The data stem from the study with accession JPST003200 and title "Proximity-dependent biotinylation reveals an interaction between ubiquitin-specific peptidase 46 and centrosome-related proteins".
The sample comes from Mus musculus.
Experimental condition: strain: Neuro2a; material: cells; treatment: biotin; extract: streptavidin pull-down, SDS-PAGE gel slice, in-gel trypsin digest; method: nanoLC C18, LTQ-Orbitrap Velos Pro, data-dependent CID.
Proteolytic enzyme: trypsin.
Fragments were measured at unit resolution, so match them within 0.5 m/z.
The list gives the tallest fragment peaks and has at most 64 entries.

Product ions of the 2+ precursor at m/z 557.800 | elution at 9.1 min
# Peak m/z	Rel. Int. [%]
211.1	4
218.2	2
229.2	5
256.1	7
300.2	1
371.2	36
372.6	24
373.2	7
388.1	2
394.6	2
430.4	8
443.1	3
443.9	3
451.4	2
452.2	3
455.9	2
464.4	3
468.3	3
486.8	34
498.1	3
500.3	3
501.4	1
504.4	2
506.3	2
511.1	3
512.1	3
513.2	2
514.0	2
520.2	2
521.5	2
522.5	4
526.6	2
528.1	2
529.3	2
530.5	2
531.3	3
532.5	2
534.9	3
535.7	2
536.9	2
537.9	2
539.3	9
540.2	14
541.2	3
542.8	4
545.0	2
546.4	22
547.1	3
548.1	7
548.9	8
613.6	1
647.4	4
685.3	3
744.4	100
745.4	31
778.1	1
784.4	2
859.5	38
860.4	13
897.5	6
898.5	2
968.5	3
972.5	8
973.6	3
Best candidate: AALDPGC[Carbamidomethyl]VIAK - 99%
Modifications: carbamidomethylation on C7 | Elemental formula: C48H83N13O15S | Backbone bonds with an ion: 8 of 10 | Protein's organism: Mus musculus | Observed mass: 1113.585 Da | Termini: one end was not made by the enzyme | Residues whose order the peaks leave open: G6-C7, V8-I9
Explained peaks: y2 at 218.2, b3 at 256.1, b4 at 371.2, y7(2+) at 372.6, y4 or y8(2+) at 430.4, b5 at 468.3, y9(2+) at 486.8, y10(2+) at 522.5, precursor-H2O(2+) at 548.9, y6 at 647.4, b7 at 685.3, y7 at 744.4, y7 iso1 at 745.4, y8 at 859.5, y8 iso1 at 860.4, b9 at 897.5, b9 iso1 at 898.5, b10 at 968.5, y9 at 972.5, y9 iso1 at 973.6